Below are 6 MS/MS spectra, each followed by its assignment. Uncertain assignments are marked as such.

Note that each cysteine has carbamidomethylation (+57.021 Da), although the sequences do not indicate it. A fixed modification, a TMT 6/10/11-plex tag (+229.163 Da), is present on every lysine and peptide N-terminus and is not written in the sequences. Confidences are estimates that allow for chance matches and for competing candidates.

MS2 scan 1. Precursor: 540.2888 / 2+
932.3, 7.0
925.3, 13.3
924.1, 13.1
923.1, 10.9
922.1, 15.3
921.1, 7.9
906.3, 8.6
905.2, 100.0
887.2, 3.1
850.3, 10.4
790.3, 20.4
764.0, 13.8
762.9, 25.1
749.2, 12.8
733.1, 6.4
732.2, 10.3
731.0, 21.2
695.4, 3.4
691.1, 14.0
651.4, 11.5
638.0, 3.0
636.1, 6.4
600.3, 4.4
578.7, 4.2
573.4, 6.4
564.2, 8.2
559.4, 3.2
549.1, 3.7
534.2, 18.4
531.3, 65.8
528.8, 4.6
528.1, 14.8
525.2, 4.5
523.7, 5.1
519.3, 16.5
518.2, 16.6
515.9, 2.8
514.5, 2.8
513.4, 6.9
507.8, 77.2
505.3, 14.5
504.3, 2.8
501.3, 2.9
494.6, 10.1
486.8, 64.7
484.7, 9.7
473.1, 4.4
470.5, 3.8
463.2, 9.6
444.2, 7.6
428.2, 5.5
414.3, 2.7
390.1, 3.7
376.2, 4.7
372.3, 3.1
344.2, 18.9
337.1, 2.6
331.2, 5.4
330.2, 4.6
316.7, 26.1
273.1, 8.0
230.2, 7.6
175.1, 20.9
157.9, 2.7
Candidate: TLSCVDR
Conf.: highly likely, 85%
Could also be: something unlisted (less likely, 15%)
Taxon: Mus musculus
What each peak is:
175.1  y1
549.1  y4
636.1  y5
749.2  y6
331.2  b1
444.2  b2
691.1  b4
790.3  b5
905.2  b6
157.9  y1-NH3
513.4  b3-H2O
887.2  b6-H2O
514.5  b3-H2O 13C
906.3  b6 13C

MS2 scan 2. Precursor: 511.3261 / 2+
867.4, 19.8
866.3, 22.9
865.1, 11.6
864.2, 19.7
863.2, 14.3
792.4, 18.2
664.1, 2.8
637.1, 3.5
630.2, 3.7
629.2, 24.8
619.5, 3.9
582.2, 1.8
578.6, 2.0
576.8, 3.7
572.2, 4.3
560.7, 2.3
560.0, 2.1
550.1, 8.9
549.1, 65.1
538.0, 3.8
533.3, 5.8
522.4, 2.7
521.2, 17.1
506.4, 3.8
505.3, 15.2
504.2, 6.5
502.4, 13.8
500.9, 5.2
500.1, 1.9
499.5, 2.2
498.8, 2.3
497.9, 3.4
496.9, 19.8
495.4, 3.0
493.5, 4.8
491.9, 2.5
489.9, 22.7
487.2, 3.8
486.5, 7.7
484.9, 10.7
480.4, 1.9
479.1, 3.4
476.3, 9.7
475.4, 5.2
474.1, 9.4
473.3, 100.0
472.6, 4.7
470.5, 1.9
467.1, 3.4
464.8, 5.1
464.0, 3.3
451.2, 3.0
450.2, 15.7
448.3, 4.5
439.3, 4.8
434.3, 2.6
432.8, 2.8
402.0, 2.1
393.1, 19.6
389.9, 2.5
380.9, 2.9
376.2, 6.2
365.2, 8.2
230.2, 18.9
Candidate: no confident match

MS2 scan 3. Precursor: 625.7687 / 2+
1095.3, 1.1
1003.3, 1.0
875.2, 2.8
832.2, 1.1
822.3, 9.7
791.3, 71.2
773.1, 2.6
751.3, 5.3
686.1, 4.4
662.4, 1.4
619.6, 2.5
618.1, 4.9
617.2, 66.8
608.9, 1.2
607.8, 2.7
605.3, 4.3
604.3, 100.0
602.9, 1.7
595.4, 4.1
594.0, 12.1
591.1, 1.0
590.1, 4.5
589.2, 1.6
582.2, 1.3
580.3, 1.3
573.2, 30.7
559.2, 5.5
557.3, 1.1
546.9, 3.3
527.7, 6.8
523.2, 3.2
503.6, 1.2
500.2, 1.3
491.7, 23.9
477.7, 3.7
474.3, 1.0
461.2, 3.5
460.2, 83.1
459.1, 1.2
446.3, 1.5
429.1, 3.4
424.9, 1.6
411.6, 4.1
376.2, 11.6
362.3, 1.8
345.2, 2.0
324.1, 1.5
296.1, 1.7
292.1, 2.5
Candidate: unassigned

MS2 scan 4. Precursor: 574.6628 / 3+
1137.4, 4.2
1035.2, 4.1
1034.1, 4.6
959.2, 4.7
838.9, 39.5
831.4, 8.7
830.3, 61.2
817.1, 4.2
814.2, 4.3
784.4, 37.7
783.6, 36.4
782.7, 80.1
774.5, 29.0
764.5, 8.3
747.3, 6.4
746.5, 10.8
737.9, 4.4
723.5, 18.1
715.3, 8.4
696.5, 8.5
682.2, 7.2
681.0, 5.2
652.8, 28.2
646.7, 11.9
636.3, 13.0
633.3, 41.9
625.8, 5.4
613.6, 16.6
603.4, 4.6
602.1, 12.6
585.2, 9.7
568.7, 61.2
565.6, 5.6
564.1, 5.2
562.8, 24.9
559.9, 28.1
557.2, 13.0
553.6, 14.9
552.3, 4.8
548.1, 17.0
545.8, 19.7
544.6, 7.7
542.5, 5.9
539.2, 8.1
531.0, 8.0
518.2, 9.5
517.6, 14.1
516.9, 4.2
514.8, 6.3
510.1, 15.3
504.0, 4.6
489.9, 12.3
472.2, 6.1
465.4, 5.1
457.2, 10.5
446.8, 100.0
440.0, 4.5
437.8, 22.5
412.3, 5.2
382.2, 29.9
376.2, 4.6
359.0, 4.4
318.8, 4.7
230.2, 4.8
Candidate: no reliable match

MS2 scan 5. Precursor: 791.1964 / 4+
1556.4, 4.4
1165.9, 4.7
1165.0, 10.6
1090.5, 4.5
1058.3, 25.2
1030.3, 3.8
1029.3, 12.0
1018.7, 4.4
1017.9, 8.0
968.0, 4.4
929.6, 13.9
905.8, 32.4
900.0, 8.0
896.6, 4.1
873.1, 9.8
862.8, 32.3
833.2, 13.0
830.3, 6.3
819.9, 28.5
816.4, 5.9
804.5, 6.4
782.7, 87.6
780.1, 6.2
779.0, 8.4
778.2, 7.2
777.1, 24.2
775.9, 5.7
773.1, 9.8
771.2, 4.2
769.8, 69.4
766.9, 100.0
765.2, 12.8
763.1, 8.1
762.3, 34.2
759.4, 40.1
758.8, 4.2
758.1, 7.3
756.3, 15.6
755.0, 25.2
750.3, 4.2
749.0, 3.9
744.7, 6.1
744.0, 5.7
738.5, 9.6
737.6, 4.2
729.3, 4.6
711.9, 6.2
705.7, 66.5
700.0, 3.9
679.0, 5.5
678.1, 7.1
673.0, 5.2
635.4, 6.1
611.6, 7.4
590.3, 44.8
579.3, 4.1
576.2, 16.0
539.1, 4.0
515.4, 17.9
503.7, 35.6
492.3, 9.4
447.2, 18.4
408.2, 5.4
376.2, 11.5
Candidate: AKPLDVKS[+79.9663]PEAQTPVQEEAK
Conf.: highly likely, 95%
Taxon: Mus musculus
What each peak is:
376.2  y1
447.2  y2
576.2  y3
833.2  y5
1029.3  y7
515.4  y7++
492.3  b5++
1165.0  b15++
777.1  b15+++
819.9  b16+++
862.8  b17+++
905.8  b18+++
929.6  b19+++
816.4  y5-NH3
755.0  b8-H3PO4++
503.7  b8-H3PO4+++
968.0  b12-H3PO4++
1017.9  b13-H3PO4++
873.1  b18-H3PO4+++
1058.3  b13-H2O++ or b13-NH3++
766.9  prec-H3PO4++++
1030.3  y7 13C

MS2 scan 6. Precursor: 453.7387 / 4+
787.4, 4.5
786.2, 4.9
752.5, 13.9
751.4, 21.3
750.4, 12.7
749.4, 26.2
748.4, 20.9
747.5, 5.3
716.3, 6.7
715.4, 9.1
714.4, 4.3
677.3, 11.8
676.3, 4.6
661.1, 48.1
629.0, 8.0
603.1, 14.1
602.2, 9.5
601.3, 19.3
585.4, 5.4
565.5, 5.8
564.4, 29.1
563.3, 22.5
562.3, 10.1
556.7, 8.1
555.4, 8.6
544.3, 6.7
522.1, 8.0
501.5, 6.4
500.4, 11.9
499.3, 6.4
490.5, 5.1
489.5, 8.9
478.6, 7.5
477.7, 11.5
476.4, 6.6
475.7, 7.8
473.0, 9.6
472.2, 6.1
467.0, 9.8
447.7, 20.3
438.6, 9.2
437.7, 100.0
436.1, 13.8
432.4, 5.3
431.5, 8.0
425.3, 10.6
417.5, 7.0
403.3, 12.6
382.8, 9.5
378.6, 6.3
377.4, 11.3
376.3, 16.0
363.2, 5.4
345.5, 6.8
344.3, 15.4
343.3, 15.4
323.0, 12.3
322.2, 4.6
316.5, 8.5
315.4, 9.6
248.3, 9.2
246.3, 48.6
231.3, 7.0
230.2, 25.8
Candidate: no peptide assigned

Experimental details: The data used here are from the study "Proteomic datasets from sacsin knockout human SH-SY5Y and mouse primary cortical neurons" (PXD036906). Organism: Mus musculus. Protease for the digest: trypsin. Fragmentation by CID. The fragment scans are low resolution (about ±0.5 m/z).